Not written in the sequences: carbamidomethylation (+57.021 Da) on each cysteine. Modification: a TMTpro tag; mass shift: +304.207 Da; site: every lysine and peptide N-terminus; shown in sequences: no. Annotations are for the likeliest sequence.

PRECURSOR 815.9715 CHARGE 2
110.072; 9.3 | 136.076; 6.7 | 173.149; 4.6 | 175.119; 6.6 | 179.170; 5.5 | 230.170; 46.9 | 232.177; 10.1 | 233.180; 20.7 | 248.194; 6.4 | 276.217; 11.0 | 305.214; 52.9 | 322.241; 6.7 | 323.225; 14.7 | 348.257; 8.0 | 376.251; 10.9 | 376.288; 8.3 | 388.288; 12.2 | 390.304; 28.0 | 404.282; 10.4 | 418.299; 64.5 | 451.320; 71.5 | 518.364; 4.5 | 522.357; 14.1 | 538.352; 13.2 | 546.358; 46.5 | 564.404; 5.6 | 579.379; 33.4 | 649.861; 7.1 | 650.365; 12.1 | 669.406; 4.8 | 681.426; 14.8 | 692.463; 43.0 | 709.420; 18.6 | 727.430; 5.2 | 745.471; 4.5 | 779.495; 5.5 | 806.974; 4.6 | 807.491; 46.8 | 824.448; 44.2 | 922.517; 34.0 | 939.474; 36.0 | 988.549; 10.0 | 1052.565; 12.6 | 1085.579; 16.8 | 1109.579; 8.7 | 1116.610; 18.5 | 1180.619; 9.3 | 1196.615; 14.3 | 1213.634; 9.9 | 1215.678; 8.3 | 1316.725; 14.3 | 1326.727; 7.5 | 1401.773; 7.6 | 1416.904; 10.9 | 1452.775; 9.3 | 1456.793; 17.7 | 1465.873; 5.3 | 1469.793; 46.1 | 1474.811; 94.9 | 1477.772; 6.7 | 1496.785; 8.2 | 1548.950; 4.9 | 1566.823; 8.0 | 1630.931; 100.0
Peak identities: {"y1+": 451.320, "y2+": 522.357, "y3+": 579.379, "y4+": 692.463, "y5+": 807.491, "y6+": 922.517, "y7+": 1085.579, "y8+": 1213.634, "b1+": 418.299, "b2+": 546.358, "b3+": 709.420, "b4+": 824.448, "b5+": 939.474, "b6+": 1052.565, "b7+": 1109.579, "b8+": 1180.619, "y8-NH3+": 1196.615, "a1+": 390.304, "a2+": 518.364, "a3+": 681.426, "precursor+": 1630.931, "Imm-Y": 136.076, "cleaved tag": 305.214}
Interpretation: LQYN[Deamidated]DLGAK
Assignment confidence: very high
Mods: deamidation on N4; Elemental formula: C61[13C]14H121N13[15N]4O22; Monoisotopic mass: 1629.9223 Da; Mass error: +3.8 ppm; Cleavages seen: 8 of 8; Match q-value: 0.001; Protein's organism: Python bivittatus; Measured neutral mass: 1629.928 Da

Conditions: The sample originates from Python bivittatus. Experimental condition: material: heart ventricle tissue; mixed: pooled feeding timepoints (TMT multiplex). The proteins were cleaved with trypsin. Instrument: Q Exactive HF-X. The software merged each recognised isotope cluster into one peak at charge 1.